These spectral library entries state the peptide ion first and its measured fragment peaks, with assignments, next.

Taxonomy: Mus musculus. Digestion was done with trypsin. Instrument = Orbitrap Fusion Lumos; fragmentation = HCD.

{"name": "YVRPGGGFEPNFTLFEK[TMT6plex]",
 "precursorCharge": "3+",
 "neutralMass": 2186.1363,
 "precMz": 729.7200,
 "masses": [120.08, 136.08, 178.20, 187.14, 212.10, 230.17, 235.14, 359.17, 376.28, 388.20, 419.24, 425.18, 442.21, 487.31, 505.32, 517.24, 545.23, 652.39, 687.36, 701.34, 717.36, 718.37, 765.47, 806.43, 830.45, 831.45, 834.43, 866.52, 935.47, 963.47, 1146.57, 1147.57, 1174.56, 1175.57, 1293.64, 1294.64, 1395.69, 1404.67, 1405.67, 1508.77],
 "heights": [53, 11, 33, 8, 37, 28, 10, 7, 57, 7, 14, 8, 10, 8, 63, 6, 7, 100, 10, 7, 8, 12, 36, 22, 8, 10, 13, 23, 56, 71, 10, 12, 17, 30, 9, 15, 10, 6, 8, 6],
 "ann": ["immonium F", "immonium Y", "", "", "internal PN", "cleaved tag", "a2", "internal PNF", "y1", "", "b3", "", "", "y2-H2O", "y2", "", "internal PGGGFE", "y3", "b7", "", "", "", "y4", "a8", "", "", "b8", "y5", "a9", "b9", "a11", "a11 iso1", "b11", "", "", "", "", "b13-H2O", "b13-H2O iso1", ""]}
Probability correct: 0.99

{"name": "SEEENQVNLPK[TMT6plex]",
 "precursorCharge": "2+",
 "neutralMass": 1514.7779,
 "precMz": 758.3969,
 "masses": [132.08, 178.20, 189.09, 199.07, 200.14, 217.08, 226.08, 230.17, 241.08, 243.11, 244.09, 259.09, 325.15, 328.11, 337.11, 342.18, 346.12, 354.14, 355.13, 372.15, 376.28, 473.33, 475.17, 571.20, 572.18, 586.41, 589.21, 596.40, 683.43, 700.24, 700.46, 711.43, 712.43, 717.27, 799.52, 800.53, 911.56, 927.58, 928.59, 1042.63],
 "heights": [2, 3, 7, 2, 2, 12, 4, 13, 7, 7, 2, 5, 2, 3, 3, 2, 6, 3, 5, 3, 15, 100, 3, 2, 2, 10, 2, 2, 3, 2, 20, 2, 2, 3, 9, 12, 2, 2, 2, 2],
 "ann": ["", "", "a2", "b2-H2O", "", "b2", "internal EN-H2O", "cleaved tag", "internal EE-H2O", "internal NQ", "internal EN", "internal EE", "", "b3-H2O", "", "internal NQV", "b3", "internal ENQ-H2O", "", "internal ENQ", "y1", "y2", "b4", "b5-H2O", "b5-NH3", "y3", "b5", "", "y4-NH3", "b6-NH3", "y4", "", "", "b6", "y5", "", "", "y6", "", ""]}
Probability correct: 0.99

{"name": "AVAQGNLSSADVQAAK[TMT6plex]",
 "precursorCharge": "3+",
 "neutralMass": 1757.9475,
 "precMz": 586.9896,
 "masses": [143.12, 155.08, 159.08, 171.11, 178.20, 183.08, 187.11, 200.10, 224.16, 228.13, 230.17, 242.15, 274.10, 283.10, 285.16, 300.13, 314.70, 361.14, 368.19, 371.17, 376.28, 396.19, 447.31, 467.23, 484.25, 518.35, 524.25, 541.27, 553.83, 554.84, 628.40, 629.38, 637.33, 646.41, 654.36, 724.36, 745.48, 844.38, 860.50, 1014.49],
 "heights": [23, 4, 5, 15, 21, 4, 9, 11, 4, 6, 20, 5, 8, 6, 5, 4, 16, 7, 4, 4, 65, 6, 93, 6, 10, 100, 6, 7, 4, 15, 6, 28, 5, 39, 11, 4, 4, 5, 4, 7],
 "ann": ["a2", "", "internal SA", "b2", "", "", "", "internal AQ", "y2²⁺", "internal NL", "cleaved tag", "b3", "internal SAD", "", "internal GNL", "internal QGN", "", "internal SSAD", "", "internal AQGN", "y1", "", "y2", "", "", "y3", "b6-NH3", "b6", "", "", "y4-H2O", "y4-NH3", "b7-NH3", "y4", "b7", "b8-NH3", "y5", "", "y6", "b11"]}
Probability correct: 0.98

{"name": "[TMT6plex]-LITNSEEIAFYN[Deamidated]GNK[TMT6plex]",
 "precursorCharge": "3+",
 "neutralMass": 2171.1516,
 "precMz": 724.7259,
 "masses": [120.08, 136.08, 178.20, 199.07, 230.17, 259.09, 283.14, 315.26, 343.25, 370.73, 376.28, 435.25, 435.74, 444.26, 456.34, 490.32, 499.77, 520.33, 547.34, 557.39, 644.36, 645.34, 662.37, 671.43, 730.47, 740.45, 758.46, 807.42, 825.43, 859.51, 869.49, 887.50, 972.50, 988.55, 998.54, 999.52, 1016.55, 1043.54, 1129.63, 1200.67],
 "heights": [13, 14, 6, 2, 18, 3, 4, 2, 8, 7, 11, 7, 3, 2, 14, 9, 3, 2, 35, 9, 3, 6, 49, 19, 3, 10, 17, 3, 27, 5, 3, 33, 12, 13, 2, 3, 100, 7, 11, 11],
 "ann": ["immonium F", "immonium Y", "", "", "cleaved tag", "internal EE", "", "a1", "b1", "", "y1", "", "", "", "b2", "y2", "", "", "y3", "b3", "y4-H2O", "y4-NH3", "y4", "b4", "a5", "b5-H2O", "b5", "", "y5", "a6", "b6-H2O", "b6", "y6", "a7", "b7-H2O", "b7-NH3", "b7", "y7", "b8", "b9"]}
Probability correct: 0.99

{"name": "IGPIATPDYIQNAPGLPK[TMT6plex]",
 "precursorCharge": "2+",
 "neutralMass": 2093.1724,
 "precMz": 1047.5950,
 "masses": [155.08, 178.20, 183.15, 211.14, 213.09, 223.14, 230.17, 240.17, 268.17, 282.18, 311.21, 314.15, 339.20, 351.20, 353.26, 365.22, 376.15, 376.28, 383.23, 407.27, 422.24, 440.25, 461.24, 473.33, 477.20, 489.24, 535.32, 586.41, 617.29, 643.43, 740.49, 802.37, 811.52, 925.57, 1036.60, 1037.60, 1053.63, 1054.63, 1541.85, 1542.85],
 "heights": [9, 9, 29, 6, 10, 4, 14, 11, 15, 5, 5, 3, 8, 4, 5, 5, 19, 10, 3, 3, 6, 4, 5, 100, 3, 6, 5, 6, 5, 6, 73, 5, 12, 6, 4, 4, 5, 6, 3, 8],
 "ann": ["internal GP", "", "internal PI-CO", "internal PI", "internal PD", "", "cleaved tag", "a3", "b3", "internal PIA", "", "internal QNA", "internal GPIA", "", "", "internal PGLP", "internal PDY", "y1", "internal PIAT", "", "", "", "", "y2", "internal TPDY", "internal PDYI", "b6-H2O", "y3", "internal PDYIQ", "y4", "y5", "", "y6", "y7", "y8-NH3", "y8-NH3 iso1", "y8", "y8 iso1", "y12", ""]}
Probability correct: 0.98